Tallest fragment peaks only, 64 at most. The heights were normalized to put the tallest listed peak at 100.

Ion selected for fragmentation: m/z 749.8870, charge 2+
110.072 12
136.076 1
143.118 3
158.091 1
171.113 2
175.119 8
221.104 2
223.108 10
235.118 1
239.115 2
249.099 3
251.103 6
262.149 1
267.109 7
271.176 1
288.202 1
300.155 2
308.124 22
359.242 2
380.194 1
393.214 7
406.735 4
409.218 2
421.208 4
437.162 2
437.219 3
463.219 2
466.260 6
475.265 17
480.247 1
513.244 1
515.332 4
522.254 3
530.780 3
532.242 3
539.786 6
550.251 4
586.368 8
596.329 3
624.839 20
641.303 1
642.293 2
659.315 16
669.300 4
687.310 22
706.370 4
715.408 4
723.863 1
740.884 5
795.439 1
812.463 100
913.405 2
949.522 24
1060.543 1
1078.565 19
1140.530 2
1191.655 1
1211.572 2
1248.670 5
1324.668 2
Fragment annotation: y8 at 812.463; y9 at 949.522; b3 at 308.124; b6 at 687.310; y12(2+) at 624.839; y10 at 1078.565; y9(2+) at 475.265; a6 at 659.315; Imm-H at 110.072; a2 at 223.108; y1 at 175.119; y6 at 586.368; a4 at 393.214; internal EH at 267.109; y9-H2O(2+) at 466.260; b2 at 251.103; y10(2+) at 539.786; parent-H2O(2+) at 740.884; y12 at 1248.670; y7 at 715.408; y13(2+) at 706.370; y8(2+) at 406.735; b5 at 550.251; b4 at 421.208; b6-H2O at 669.300; y5 at 515.332; y10-H2O(2+) at 530.780; internal GI-CO at 143.118; y11(2+) at 596.329; a5 at 522.254; internal EH-H2O at 249.099; b5-H2O at 532.242; internal GIEH at 437.219; internal GI at 171.113; y3 at 359.242; b8 at 913.405; internal YGIE at 463.219; internal GIE at 300.155; b12 at 1211.572; b11 at 1140.530; internal EH-CO at 239.115; internal IEH at 380.194; y2 at 288.202; y2-NH3 at 271.176; internal HP at 235.118; Imm-Y at 136.076; y1-NH3 at 158.091; y8-NH3 at 795.439; y11 at 1191.655
Peptide matches:
1. SYGIEHPEAGVALR (confident, 99%)
Formula: C66H103N19O21
Monoisotopic mass: 1497.7576 Da
Precursor error: +1.2 ppm
Intensity explained: 96%
Organism: Photorhabdus laumondii
Precursor neutral mass: 1497.759 Da
Order not fixed by the main ion series: G10-V11

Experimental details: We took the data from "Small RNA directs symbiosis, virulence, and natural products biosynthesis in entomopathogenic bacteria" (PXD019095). Species of origin: Photorhabdus laumondii. Peptides were produced with trypsin as the protease. Data were collected on Q Exactive.